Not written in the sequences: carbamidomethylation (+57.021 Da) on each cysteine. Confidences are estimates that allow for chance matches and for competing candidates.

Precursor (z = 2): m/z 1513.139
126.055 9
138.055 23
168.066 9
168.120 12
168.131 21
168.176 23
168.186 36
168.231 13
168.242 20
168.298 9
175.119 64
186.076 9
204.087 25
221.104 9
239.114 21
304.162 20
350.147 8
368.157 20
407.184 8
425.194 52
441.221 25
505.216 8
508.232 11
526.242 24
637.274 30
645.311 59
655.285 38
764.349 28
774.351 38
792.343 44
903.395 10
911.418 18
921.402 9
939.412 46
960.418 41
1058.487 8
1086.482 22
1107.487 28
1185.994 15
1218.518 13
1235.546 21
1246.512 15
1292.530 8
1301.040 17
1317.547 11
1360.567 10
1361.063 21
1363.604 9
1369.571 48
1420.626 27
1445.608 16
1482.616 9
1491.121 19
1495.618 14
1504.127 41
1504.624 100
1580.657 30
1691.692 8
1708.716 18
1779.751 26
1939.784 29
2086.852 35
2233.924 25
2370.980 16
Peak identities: 175.119 is y1, 221.104 is internal HT-H2O, 239.114 is internal HT, 304.162 is y2, 350.147 is internal HTE-H2O, 368.157 is internal HTE, 407.184 is b3-H2O, 425.194 is b3, 441.221 is y3, 505.216 is internal HTEH, 508.232 is b4-H2O, 526.242 is b4, 637.274 is b5-H2O, 645.311 is y5, 655.285 is b5, 764.349 is a6, 774.351 is y6, 792.343 is b6, 903.395 is y7, 911.418 is a7, 921.402 is b7-H2O, 939.412 is b7, 960.418 is y8, 1058.487 is a8, 1086.482 is b8, 1107.487 is y9, 1185.994 is y19 2+, 1218.518 is y10-NH3, 1235.546 is y10, 1246.512 is b9, 1292.530 is y21-NH3 2+, 1301.040 is y21 2+, 1317.547 is b10, 1360.567 is y22-H2O 2+, 1361.063 is y22-NH3 2+, 1363.604 is y11, 1369.571 is y22 2+, 1420.626 is y12, 1445.608 is b11, 1504.127 is precursor-H2O 2+, 1504.624 is precursor-NH3 2+, 1580.657 is y13, 1691.692 is y14-NH3, 1708.716 is y14, 1779.751 is y15, 1939.784 is y16, 2086.852 is y17, 2233.924 is y18, 2370.980 is y19
Match: TWHTEHFFCAQCGQQFGEEGFHER, confident
Intensity explained: 83%
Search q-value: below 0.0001
Measured neutral mass: 3024.263 Da
Residues whose order the peaks leave open: T1-W2, G20-F21

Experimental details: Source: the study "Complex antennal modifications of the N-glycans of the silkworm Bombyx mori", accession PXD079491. Biological source: Bombyx mori. Sample details: extract: HILIC glycopeptide enrichment, trypsin in-solution digest. For digestion, trypsin was used. The instrument in this experiment was Q Exactive HF; ions were fragmented by HCD.